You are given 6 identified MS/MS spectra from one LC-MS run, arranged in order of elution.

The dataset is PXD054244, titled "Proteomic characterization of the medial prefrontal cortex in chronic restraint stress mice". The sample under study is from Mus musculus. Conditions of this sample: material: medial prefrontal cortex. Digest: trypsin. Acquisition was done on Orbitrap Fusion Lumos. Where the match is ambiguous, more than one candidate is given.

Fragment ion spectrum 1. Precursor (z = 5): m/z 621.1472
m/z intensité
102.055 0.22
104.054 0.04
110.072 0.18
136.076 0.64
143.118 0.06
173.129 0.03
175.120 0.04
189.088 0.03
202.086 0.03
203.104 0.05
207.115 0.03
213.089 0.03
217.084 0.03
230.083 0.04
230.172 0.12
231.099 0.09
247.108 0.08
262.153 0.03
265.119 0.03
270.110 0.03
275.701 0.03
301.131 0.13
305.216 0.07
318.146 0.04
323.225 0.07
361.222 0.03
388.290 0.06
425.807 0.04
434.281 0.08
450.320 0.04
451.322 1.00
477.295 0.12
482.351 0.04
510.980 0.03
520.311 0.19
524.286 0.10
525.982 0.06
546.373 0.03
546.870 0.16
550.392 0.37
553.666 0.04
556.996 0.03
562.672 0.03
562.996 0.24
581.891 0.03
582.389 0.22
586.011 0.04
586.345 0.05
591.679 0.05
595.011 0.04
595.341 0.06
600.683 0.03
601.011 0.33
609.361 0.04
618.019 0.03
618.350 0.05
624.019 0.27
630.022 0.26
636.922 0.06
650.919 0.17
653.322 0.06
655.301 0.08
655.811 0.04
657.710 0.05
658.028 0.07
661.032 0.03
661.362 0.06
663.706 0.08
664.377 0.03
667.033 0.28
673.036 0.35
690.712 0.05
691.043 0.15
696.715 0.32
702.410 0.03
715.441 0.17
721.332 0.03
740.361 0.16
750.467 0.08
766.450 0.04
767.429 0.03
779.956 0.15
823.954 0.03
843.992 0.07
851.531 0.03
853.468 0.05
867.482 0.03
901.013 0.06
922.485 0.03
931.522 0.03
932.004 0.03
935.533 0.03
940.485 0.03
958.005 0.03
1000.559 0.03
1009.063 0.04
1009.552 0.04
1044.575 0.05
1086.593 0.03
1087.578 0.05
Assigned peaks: 451.322: y1 +K[TMTpro], 550.392: y2 +V, 275.701: y2^2, 750.467: y4 +EA, 425.807: b2^2 +[TMTpro]-K[TMTpro]L, 482.351: b3^2 +L, 546.870: b4^2 +E, 582.389: b5^2 +A, 650.919: b6^2 +H, 434.281: b6^3, 715.441: b7^2 +E, 477.295: b7^3, 779.956: b8^2 +E, 520.311: b8^3, 843.992: b9^2 +Q, 562.996: b9^3, 901.013: b10^2 +N, 601.011: b10^3, 630.022: b11^3 +S, 673.036: b12^3 +E, 1044.575: b13^2 +A, 696.715: b13^3, 935.533: b11-H2O^2, 189.088: internal SE-CO, 203.104: internal TE-CO, 213.089: internal TE-H2O, 217.084: internal SE, 231.099: internal TE, 247.108: internal YT-H2O, 265.119: internal YT, 102.055: immonium E, 110.072: immonium H, 136.076: immonium Y, 305.216: tag ion
Call: [TMTpro]-K[TMTpro]LLEAHEEQNSEAYTEAVK[TMTpro]
Assignment confidence: 0.99
Bonds covered: 15 of 18
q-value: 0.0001
From protein: Beta-soluble NSF attachment protein (Napb, P28663)
Protein positions: 246-264
Order taken from the database: K1-L2, Y14-T15, E16-A17

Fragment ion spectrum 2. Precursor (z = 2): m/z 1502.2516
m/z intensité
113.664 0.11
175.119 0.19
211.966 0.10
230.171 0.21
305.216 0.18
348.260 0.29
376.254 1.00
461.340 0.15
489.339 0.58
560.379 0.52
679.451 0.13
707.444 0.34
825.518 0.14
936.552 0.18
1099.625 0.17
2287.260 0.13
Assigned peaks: 175.119: y1 +R, 376.254: b1 +[TMTpro]-A, 489.339: b2 +I, 560.379: b3 +A, 707.444: b4 +F, 936.552: b6 +TQ, 1099.625: b7 +Y, 348.260: a1, 461.340: a2, 679.451: a4, 305.216: tag ion
Call: [TMTpro]-AIAFTQYPQYSC[Carbamidomethyl]STTGSSLNAIYR
Assignment confidence: 0.90
Bonds covered: 7 of 23
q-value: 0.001
From protein: Ferrochelatase, mitochondrial (Fech, P22315)
Protein positions: 184-207
Order taken from the database: T5-Q6, P8-Y23

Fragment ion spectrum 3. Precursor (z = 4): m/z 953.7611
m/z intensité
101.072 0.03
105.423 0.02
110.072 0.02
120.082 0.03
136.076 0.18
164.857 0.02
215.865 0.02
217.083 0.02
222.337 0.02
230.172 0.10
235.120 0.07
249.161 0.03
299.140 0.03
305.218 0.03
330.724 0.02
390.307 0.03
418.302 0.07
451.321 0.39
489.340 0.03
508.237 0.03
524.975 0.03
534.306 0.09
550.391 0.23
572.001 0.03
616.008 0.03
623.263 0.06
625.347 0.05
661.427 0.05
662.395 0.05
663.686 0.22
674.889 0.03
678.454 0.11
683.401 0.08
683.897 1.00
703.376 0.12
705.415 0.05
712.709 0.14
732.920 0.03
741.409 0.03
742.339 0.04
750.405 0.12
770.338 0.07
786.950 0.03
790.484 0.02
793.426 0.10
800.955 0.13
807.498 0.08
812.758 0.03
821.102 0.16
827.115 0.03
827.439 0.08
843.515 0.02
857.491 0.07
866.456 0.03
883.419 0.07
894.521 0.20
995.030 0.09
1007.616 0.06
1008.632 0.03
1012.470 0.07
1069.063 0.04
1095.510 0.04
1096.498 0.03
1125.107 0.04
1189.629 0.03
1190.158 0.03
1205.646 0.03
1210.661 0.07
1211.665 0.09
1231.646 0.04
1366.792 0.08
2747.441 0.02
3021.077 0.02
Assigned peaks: 451.321: y1 +K[TMTpro], 550.391: y2 +V, 678.454: y3 +Q, 807.498: y4 +E, 894.521: y5 +S, 1007.616: y6 +L, 418.302: b1 +[TMTpro]-L, 489.340: b2 +A, 705.415: b4 +TD, 1366.792: b7 +K[TMTpro]ND, 683.897: b7^2, 800.955: b9^2 +PH, 534.306: b9^3, 857.491: b10^2 +L, 572.001: b10^3, 625.347: b11^3 +C[Carbamidomethyl], 995.030: b12^2 +D, 663.686: b12^3, 712.709: b13^3 +F, 1125.107: b14^2 +I, 750.405: b14^3, 1189.629: b15^2 +E, 793.426: b15^3, 827.115: b16^3 +T, 661.427: y3-NH3, 674.889: b7-H2O^2, 1231.646: b16-NH3^2, 390.307: a1, 217.083: internal TD, 235.120: internal PH, 508.237: internal PHLC[Carbamidomethyl], 623.263: internal PHLC[Carbamidomethyl]D, 770.338: internal PHLC[Carbamidomethyl]DF, 101.072: immonium Q, 110.072: immonium H, 120.082: immonium F, 136.076: immonium Y, 305.218: tag ion
Call: [TMTpro]-LATDK[TMTpro]NDPHLC[Carbamidomethyl]DFIETYYLSEQVK[TMTpro]
Assignment confidence: 0.99
Bonds covered: 18 of 23
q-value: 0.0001
From protein: Ferritin heavy chain (Fth1, P09528)
Protein positions: 121-144
Order taken from the database: T3-D4, K5-D7, P8-H9

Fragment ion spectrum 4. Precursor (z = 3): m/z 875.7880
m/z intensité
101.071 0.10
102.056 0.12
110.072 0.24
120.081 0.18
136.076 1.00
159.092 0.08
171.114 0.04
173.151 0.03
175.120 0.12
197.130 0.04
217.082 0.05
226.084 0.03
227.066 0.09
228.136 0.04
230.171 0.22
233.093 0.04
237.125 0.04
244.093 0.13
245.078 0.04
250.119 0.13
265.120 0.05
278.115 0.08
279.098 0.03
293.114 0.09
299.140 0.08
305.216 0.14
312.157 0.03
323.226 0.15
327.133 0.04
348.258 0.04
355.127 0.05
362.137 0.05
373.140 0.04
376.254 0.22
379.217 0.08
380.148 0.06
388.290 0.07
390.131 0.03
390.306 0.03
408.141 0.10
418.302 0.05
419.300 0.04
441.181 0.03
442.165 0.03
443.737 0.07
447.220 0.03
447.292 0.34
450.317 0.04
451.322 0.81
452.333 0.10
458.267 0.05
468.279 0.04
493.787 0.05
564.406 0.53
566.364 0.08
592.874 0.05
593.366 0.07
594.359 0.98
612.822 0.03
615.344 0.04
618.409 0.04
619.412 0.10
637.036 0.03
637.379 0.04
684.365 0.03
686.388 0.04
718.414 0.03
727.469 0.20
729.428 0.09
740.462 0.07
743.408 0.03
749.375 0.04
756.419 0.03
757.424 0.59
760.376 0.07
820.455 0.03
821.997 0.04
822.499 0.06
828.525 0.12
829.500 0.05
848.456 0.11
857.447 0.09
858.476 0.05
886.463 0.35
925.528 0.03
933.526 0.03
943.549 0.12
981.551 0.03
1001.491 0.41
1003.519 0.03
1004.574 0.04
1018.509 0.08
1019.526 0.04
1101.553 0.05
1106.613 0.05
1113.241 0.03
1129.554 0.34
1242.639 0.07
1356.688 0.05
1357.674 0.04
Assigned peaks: 451.322: y1 +K[TMTpro], 564.406: y2 +I, 727.469: y3 +Y, 828.525: y4 +T, 943.549: y5 +D, 1106.613: y6 +Y, 376.254: b1 +[TMTpro]-A, 447.292: b2 +A, 594.359: b3 +F, 757.424: b4 +Y, 886.463: b5 +E, 1001.491: b6 +D, 1129.554: b7 +Q, 1242.639: b8 +I, 1356.688: b9 +N, 925.528: y5-H2O, 348.258: a1, 419.300: a2, 566.364: a3, 729.428: a4, 858.476: a5, 1101.553: a7, 217.082: internal DT, 227.066: internal ED-H2O, 228.136: internal IN, 237.125: internal TY-CO, 244.093: internal DQ, 245.078: internal ED, 250.119: internal NY-CO, 265.120: internal TY, 278.115: internal NY, 279.098: internal YD, 293.114: internal YE, 299.140: internal YY-CO, 327.133: internal YY, 355.127: internal EDQ-H2O, 362.137: internal YDT-H2O, 373.140: internal EDQ, 380.148: internal YDT, 390.131: internal YED-H2O, 408.141: internal YED, 441.181: internal NYY, 442.165: internal YYD, 101.071: immonium Q, 102.056: immonium E, 120.081: immonium F, 136.076: immonium Y, 305.216: tag ion
Call: [TMTpro]-AAFYEDQINYYDTYIK[TMTpro]
Assignment confidence: 0.99
Bonds covered: 15 of 15
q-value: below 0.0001
From protein: Ras GTPase-activating-like protein IQGAP2 (Iqgap2, Q3UQ44)
Protein positions: 1432-1447
Order taken from the database: none

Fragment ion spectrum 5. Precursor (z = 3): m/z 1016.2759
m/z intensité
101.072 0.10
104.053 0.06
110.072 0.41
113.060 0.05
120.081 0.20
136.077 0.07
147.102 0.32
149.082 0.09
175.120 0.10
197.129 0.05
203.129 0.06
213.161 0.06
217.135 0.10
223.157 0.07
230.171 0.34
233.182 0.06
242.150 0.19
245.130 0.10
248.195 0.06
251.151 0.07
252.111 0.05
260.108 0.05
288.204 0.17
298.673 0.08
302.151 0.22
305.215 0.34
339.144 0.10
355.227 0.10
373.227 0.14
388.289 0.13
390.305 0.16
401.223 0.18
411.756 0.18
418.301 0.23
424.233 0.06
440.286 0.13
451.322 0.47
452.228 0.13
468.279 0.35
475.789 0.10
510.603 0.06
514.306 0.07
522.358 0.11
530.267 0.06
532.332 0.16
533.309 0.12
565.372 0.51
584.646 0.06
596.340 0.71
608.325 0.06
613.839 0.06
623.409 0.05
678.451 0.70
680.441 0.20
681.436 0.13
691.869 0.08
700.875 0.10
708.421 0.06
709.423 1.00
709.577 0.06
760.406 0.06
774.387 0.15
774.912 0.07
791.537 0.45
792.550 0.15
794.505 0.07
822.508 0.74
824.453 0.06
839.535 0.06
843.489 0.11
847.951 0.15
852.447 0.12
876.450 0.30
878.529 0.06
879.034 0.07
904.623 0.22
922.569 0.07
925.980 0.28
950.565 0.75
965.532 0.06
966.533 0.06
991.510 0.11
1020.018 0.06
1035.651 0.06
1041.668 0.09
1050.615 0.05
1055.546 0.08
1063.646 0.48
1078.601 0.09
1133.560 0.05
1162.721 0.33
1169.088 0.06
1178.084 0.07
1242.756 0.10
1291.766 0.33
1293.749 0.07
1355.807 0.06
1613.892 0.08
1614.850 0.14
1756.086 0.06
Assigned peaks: 451.322: y1 +K[TMTpro], 565.372: y2 +N, 678.451: y3 +L, 791.537: y4 +I, 904.623: y5 +L, 1041.668: y6 +H, 1242.756: y8 +SN, 878.529: y13^2, 468.279: b1 +[TMTpro]-Y, 596.340: b2 +Q, 709.423: b3 +L, 822.508: b4 +L, 950.565: b5 +Q, 1063.646: b6 +L, 1162.721: b7 +V, 1291.766: b8 +E, 440.286: a1, 681.436: a3, 922.569: a5, 1035.651: a6, 213.161: internal LV, 217.135: internal PF-CO, 223.157: internal HL-CO, 242.150: internal QL, 245.130: internal PF, 251.151: internal HL, 252.111: internal NH, 302.151: internal PFG, 339.144: internal SNH, 401.223: internal PFGV, 452.228: internal ISNH, 514.306: internal PFGVI, 101.072: immonium Q, 110.072: immonium H, 120.081: immonium F, 136.077: immonium Y, 305.215: tag ion, 879.034: y13^2+i
Call: [TMTpro]-YQLLQLVEPFGVISNHLILNK[TMTpro]
Assignment confidence: 0.99
Bonds covered: 15 of 20
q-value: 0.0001
Order taken from the database: P9-I13, S14-N15

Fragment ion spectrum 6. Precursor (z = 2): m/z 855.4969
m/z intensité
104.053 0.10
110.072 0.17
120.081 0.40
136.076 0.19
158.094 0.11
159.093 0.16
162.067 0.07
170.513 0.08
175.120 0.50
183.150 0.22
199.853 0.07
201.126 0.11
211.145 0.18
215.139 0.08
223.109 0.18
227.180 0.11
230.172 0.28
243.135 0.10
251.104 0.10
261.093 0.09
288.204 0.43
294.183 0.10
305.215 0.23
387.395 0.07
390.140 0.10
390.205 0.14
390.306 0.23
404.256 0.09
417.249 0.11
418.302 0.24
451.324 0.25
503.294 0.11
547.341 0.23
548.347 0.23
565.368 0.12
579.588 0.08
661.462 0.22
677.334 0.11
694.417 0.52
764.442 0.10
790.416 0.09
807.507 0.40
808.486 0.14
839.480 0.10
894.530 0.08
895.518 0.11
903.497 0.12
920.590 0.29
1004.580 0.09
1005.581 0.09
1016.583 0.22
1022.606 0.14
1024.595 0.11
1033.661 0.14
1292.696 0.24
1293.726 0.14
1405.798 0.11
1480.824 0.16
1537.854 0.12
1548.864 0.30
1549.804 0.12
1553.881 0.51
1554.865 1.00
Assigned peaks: 175.120: y1 +R, 288.204: y2 +I, 417.249: y3 +E, 677.334: y5 +ME, 790.416: y6 +L, 903.497: y7 +I, 1016.583: y8 +L, 1292.696: y10 +FE, 418.302: b1 +[TMTpro]-L, 565.368: b2 +F, 694.417: b3 +E, 807.507: b4 +L, 920.590: b5 +I, 1033.661: b6 +L, 1293.726: b8 +ME, 158.094: y1-NH3, 390.306: a1, 390.205: internal FEL, 104.053: immonium M, 120.081: immonium F, 305.215: tag ion
Call: [TMTpro]-LFELILMEEIR
Assignment confidence: 0.99
Bonds covered: 9 of 10
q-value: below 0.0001
Order taken from the database: M7-E8